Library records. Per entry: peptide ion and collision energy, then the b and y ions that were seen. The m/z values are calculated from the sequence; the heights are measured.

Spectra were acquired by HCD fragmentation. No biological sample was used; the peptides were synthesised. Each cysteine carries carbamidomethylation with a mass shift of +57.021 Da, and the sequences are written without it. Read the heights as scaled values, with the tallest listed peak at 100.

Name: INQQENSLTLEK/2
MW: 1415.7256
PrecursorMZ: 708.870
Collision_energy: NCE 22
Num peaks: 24
147.113 20 y1
228.134 39 b2
276.155 25 y2
356.193 35 b3
389.239 25 y3
484.251 19 b4
490.287 38 y4
531.277 1 y9 2+
595.307 100 y10 2+
603.371 10 y5
613.294 13 b5
652.328 73 y11 2+
690.403 20 y6
727.337 5 b6
804.446 36 y7
814.369 3 b7
927.453 5 b8
933.489 45 y8
1028.501 4 b9
1061.547 45 y9
1141.585 3 b10
1189.606 28 y10
1270.627 5 b11
1303.649 5 y11

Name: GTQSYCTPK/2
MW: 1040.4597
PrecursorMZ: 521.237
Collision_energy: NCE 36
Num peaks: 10
147.113 14 y1
159.076 21 b2
244.166 100 y2
287.135 4 b3
334.657 5 y5 2+
345.213 31 y3
505.244 34 y4
668.307 30 y5
755.339 71 y6
883.398 15 y7

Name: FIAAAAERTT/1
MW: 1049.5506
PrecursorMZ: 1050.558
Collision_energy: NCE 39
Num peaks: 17
120.066 2 y1
221.113 5 y2
261.160 89 b2
332.197 100 b3
377.214 24 y3
403.234 42 b4
474.271 24 b5
506.257 4 y4
545.308 9 b6
577.294 5 y5
648.331 3 y6
674.351 2 b7
719.368 4 y7
790.405 2 y8
830.452 17 b8
903.489 22 y9
931.500 4 b9

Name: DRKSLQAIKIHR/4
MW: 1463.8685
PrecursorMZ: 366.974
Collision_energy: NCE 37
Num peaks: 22
156.593 13 y2 2+
175.119 100 y1
213.135 5 y3 2+
244.135 8 b4 2+
272.135 16 b2
277.182 9 y4 2+
300.677 4 b5 2+
312.178 88 y2
333.724 4 y5 2+
364.706 3 b6 2+
369.243 4 y6 2+
400.225 22 b7 2+
400.230 22 b3
425.262 76 y3
487.262 10 b4
553.357 49 y4
600.346 4 b5
666.441 12 y5
728.405 6 b6
737.478 6 y6
799.442 7 b7
912.526 1 b8

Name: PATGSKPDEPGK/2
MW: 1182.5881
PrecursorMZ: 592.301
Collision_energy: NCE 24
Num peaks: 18
147.113 17 y1
169.097 56 b2
204.134 7 y2
270.145 17 b3
301.187 100 y3
414.198 11 b5
430.230 42 y4
490.738 9 b10 2+
508.256 81 y10 2+
542.293 27 b6
543.775 37 y11 2+
642.309 41 y6
754.373 39 b8
883.416 76 b9
914.458 14 y9
1015.505 46 y10
1037.490 9 b11
1086.543 14 y11

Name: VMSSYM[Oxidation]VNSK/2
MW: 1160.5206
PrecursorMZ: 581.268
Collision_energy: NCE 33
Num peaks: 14
147.113 13 y1
231.116 33 b2
234.145 7 y2
318.148 6 b3
348.188 26 y3
379.181 8 y6 2+
447.256 19 y4
466.213 1 y8 2+
531.733 2 y9 2+
594.292 16 y5
757.355 17 y6
844.387 24 y7
931.419 100 y8
1062.459 17 y9

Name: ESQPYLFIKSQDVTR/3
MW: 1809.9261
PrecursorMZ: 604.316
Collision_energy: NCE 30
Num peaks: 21
175.119 2 y1
217.082 1 b2
276.167 2 y2
345.140 2 b3
375.235 7 y3
417.227 11 y7 2+
473.769 8 y8 2+
490.262 10 y4
547.304 23 y9 2+
603.846 32 y10 2+
618.321 5 y5
685.377 20 y11 2+
705.353 26 y6
733.904 100 y12 2+
797.933 1 y13 2+
833.448 26 y7
841.449 2 y14 2+
946.532 11 y8
1093.600 12 y9
1206.684 3 y10
1369.747 1 y11

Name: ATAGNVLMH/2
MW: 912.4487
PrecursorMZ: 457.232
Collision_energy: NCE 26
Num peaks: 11
156.077 100 y1
173.092 18 b2
287.117 6 y2
371.189 4 y7 2+
400.201 8 y3
421.713 6 y8 2+
499.270 11 y4
613.313 3 y5
670.334 21 y6
741.371 36 y7
842.419 3 y8

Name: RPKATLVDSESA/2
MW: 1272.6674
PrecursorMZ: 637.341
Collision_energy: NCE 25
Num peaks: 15
177.087 30 y2
254.161 15 b2
393.162 11 y4
441.264 13 b8 2+
453.293 7 b4
484.780 9 b9 2+
508.189 7 y5
549.301 83 b10 2+
592.817 100 b11 2+
667.425 9 b6
766.493 25 b7
881.520 31 b8
968.552 13 b9
1020.521 12 y10
1097.595 41 b10

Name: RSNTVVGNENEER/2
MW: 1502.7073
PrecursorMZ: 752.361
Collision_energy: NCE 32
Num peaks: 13
175.119 73 y1
304.162 100 y2
547.247 27 y4
558.299 27 b5
657.368 42 b6
714.389 13 b7
847.354 27 y7
946.422 15 y8
957.475 25 b9
1045.491 19 y9
1200.560 61 b11
1329.603 50 b12
1347.614 42 y12

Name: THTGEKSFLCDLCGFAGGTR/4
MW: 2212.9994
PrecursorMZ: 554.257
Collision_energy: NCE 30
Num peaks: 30
175.119 8 y1
231.127 7 y5 2+
239.114 23 b2
276.167 1 y2
304.661 2 y6 2+
333.188 10 y3
340.162 5 b3
387.850 1 b10 3+
390.210 99 y4
413.187 2 y8 2+
444.714 2 b8 2+
461.247 100 y5
501.256 9 b9 2+
526.226 5 b5
536.238 2 b14 3+
581.271 7 b10 2+
608.315 15 y6
638.785 67 b11 2+
654.321 2 b6
665.337 41 y7
695.327 18 b12 2+
741.353 1 b7
775.342 6 b13 2+
803.853 25 b14 2+
825.367 13 y8
877.387 5 b15 2+
888.421 1 b8
1001.505 4 b9
1161.536 2 b10
1276.563 2 b11

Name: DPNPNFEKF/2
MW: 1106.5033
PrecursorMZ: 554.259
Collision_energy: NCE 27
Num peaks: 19
166.086 20 y1
213.087 22 b2
294.181 20 y2
327.130 18 b3
391.198 13 y6 2+
423.224 10 y3
424.183 1 b4
448.219 15 y7 2+
471.719 1 b8 2+
496.745 28 y8 2+
538.226 3 b5
570.292 10 y4
684.335 7 y5
685.294 6 b6
781.388 100 y6
814.337 17 b7
895.431 24 y7
942.432 4 b8
992.484 1 y8